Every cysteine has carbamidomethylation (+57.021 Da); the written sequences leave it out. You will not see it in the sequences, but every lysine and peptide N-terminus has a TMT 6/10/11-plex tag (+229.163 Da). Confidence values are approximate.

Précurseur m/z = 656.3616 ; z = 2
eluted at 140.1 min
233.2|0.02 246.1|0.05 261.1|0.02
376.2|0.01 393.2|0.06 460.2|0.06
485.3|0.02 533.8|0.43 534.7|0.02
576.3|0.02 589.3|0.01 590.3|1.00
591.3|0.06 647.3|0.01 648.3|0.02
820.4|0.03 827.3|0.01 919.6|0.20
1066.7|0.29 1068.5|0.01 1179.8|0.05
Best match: LAAYGDVFIN
Probability: 99%
Other possibilities: none
Precursor mass error: +1.0 ppm; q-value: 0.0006; Protein: Phosphoglycerate kinase (PGK, A0SNX2); Protein positions: 134-143; Organism: Paratrimastix pyriformis; Measured neutral mass: 1310.709 Da; Specificity: one end was not made by the enzyme; Order not fixed by the main ion series: L1-A3, G5-D6
Fragment annotation: 246.1 (y2), 376.2 (y3-NH3), 393.2 (y3), 485.3 (b3), 589.3 (y5-H2O), 590.3 (y5-NH3), 591.3 (y5-NH3 isotope), 648.3 (b4), 820.4 (b6), 919.6 (b7), 1066.7 (b8), 1179.8 (b9)

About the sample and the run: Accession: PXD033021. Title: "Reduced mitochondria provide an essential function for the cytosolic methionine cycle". Organism(s): Paratrimastix pyriformis. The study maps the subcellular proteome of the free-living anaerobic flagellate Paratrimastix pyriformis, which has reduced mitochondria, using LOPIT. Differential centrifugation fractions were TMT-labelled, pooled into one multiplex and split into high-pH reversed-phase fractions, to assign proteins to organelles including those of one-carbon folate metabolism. Sample details: material: cells; tmt channels: differential centrifugation subcellular fractions (LOPIT). Proteolytic enzyme: trypsin. The mass spectrometer used was Orbitrap Fusion, with CID as the fragmentation method. Low-resolution MS/MS; allow 0.5 m/z on fragment masses.